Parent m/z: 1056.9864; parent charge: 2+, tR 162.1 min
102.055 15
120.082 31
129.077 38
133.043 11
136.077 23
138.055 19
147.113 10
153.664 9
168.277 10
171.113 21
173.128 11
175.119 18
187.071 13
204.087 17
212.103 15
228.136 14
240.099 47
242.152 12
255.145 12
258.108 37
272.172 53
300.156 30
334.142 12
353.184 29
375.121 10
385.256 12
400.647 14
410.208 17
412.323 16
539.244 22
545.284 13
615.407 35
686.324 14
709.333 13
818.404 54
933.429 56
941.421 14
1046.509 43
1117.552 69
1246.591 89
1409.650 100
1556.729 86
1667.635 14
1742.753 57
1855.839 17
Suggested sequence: EQLGEFYEALDC[Carbamidomethyl]LC[Carbamidomethyl]IPR
Conf.: 0.99
Monoisotopic mass: 2111.9656 Da | Precursor error: -3.5 ppm | Explained intensity: 74% | Bond coverage: 12 of 16 | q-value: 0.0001 | Species: Homo sapiens | Order not shown by the fragments: E1-Q2, L3-E5, C12-L13
Interpreted peaks:
* 102.055 = a1
* 120.082 = F immonium
* 133.043 = C(cam) immonium
* 136.077 = Y immonium
* 171.113 = internal LG
* 175.119 = y1
* 187.071 = internal GE
* 240.099 = b2-18
* 242.152 = internal QL
* 255.145 = y2-17
* 258.108 = b2
* 272.172 = y2
* 300.156 = internal LGE
* 334.142 = internal GEF
* 353.184 = b3-18
* 385.256 = y3
* 410.208 = b4-18
* 539.244 = b5-18
* 545.284 = y4
* 686.324 = b6-18
* 818.404 = y6
* 933.429 = y7
* 1046.509 = y8
* 1117.552 = y9
* 1246.591 = y10
* 1409.650 = y11
* 1556.729 = y12

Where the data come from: The sample was sourced from Homo sapiens. Recorded for this sample: material: saliva. The protease used was trypsin. MS/MS acquired on Q Exactive.